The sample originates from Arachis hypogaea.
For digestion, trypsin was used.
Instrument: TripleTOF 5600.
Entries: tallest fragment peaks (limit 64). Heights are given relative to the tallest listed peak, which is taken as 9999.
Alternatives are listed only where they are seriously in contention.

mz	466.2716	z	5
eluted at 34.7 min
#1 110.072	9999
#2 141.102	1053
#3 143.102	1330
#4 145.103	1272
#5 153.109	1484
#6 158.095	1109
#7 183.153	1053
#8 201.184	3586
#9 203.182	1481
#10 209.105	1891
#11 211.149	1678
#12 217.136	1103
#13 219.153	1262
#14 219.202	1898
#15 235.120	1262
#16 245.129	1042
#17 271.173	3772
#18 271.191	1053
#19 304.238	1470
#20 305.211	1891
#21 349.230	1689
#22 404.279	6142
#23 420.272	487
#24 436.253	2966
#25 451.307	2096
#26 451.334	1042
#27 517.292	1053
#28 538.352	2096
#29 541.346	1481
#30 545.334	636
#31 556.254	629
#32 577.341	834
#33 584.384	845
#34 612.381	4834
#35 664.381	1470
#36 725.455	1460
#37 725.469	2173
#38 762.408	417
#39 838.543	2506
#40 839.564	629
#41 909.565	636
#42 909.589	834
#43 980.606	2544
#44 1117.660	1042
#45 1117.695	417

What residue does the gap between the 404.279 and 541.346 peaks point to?
The residue matching the gap of 137.067 is histidine (H), residue mass 137.059.

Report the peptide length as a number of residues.
16 amino acid residues.

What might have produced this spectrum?
- (itraq8)-VHAILAAHPLFESVSK(itraq8) (confidence 99%)

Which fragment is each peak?
110.072 = immonium H; 209.105 = internal HA; 235.120 = internal HP; 271.173 = b2(2+); 305.211 = cleaved tag; 404.279 = b1; 538.352 = y2; 541.346 = b2; 584.384 = a3; 612.381 = b3; 725.455 = b4; 838.543 = b5; 909.589 = b6; 980.606 = b7; 1117.695 = b8

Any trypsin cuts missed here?
The peptide contains none.

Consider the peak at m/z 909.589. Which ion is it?
You are looking at b6 at m/z 909.589, which corresponds to the first 6 residues (VHAILA), charge 1+.

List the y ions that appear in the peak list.
y2.